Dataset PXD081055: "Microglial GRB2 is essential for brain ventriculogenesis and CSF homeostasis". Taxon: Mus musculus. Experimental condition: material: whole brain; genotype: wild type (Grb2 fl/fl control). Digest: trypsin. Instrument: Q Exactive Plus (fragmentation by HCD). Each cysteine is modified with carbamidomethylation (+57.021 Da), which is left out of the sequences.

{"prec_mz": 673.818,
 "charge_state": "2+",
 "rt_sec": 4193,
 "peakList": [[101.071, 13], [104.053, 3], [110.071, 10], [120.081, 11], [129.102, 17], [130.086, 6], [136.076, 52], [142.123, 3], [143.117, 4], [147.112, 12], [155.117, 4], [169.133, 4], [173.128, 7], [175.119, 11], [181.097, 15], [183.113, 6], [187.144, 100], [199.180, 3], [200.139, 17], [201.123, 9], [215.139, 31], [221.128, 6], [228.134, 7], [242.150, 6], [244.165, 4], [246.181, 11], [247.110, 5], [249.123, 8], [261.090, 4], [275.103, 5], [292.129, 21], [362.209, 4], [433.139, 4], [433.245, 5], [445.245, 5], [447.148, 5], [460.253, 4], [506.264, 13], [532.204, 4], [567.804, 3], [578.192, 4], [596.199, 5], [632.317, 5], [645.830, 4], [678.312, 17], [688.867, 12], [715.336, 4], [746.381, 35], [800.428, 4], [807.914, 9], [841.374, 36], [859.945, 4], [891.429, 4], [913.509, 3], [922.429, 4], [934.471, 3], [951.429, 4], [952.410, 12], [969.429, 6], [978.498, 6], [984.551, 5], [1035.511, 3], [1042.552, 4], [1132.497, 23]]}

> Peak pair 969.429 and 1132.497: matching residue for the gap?
The gap amounts to 163.068; the matching residue is tyrosine (Y) at residue mass 163.063.

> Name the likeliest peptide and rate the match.
  TIYQYGDMEVK [99%]

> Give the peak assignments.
[(101.071, "imm. Q"), (104.053, "imm. M"), (129.102, "y1-H2O+"), (130.086, "y1-NH3+"), (136.076, "imm. Y"), (147.112, "y1+"), (187.144, "a2+"), (215.139, "b2+"), (246.181, "y2+"), (261.090, "int. ME"), (292.129, "int. YQ"), (433.139, "int. GDME"), (506.264, "b4+"), (678.312, "y6+"), (841.374, "b7+"), (951.429, "y8-H2O+"), (952.410, "y8-NH3+"), (969.429, "y8+"), (1132.497, "y9+")]

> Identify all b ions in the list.
b2, b4 and b7.

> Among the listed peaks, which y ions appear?
y1, y2, y6, y8 and y9.

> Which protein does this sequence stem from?
Stathmin-3 (Stmn3, O70166), residues 33 to 43.